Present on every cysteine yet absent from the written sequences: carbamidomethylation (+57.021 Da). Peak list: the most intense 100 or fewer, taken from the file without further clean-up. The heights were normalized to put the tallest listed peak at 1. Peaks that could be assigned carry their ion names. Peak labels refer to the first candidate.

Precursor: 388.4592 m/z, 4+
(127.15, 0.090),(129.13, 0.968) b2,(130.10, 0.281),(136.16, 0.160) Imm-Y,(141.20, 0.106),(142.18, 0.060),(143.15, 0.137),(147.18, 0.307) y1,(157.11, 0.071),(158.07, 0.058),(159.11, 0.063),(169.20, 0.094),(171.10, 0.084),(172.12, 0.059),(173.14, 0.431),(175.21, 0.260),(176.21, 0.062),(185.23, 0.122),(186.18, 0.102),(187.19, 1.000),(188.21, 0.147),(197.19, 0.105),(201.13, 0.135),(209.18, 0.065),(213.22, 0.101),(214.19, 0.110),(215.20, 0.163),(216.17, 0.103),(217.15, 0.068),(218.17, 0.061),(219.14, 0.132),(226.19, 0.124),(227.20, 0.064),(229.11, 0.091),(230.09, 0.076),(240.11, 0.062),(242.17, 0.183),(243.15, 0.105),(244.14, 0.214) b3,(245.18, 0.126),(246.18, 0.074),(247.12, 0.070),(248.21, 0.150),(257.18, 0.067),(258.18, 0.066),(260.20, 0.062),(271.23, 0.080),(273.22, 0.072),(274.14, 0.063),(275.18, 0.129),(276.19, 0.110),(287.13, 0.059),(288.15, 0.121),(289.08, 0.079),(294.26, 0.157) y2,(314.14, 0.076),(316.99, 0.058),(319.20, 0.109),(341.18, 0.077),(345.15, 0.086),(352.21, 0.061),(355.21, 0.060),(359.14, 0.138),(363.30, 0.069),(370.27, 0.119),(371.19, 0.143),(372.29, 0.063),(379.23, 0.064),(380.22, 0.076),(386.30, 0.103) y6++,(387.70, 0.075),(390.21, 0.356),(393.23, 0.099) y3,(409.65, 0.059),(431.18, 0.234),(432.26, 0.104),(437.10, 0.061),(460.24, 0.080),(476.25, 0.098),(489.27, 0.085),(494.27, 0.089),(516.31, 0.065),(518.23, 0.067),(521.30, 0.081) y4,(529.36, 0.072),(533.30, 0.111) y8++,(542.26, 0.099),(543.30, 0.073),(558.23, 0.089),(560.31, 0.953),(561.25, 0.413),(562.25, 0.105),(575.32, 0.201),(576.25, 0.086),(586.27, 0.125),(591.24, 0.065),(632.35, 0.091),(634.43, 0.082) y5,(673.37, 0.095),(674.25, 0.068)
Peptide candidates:
#1 AGDNKYMHLKVFK (confidence 0.99)
Formula: C71H111N19O18S
Mass error: +0.1 ppm
Backbone bonds with an ion: 9 of 12
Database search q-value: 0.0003
Protein: Cystatin-A (CSTA, P01040)
Species: Homo sapiens
Neutral mass: 1549.808 Da
Stretches of unproven order: A1-G2, N4-K5, Y6-M7

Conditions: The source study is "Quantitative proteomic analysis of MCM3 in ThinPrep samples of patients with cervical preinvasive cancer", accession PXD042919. The biological source of the sample is Homo sapiens. Recorded for this sample: material: cervical cytology cells (ThinPrep liquid-based sample); method: Orbitrap Fusion Lumos, DDA. Enzymatic digestion was performed using trypsin. Fragments were measured at unit resolution, so match them within 0.5 m/z.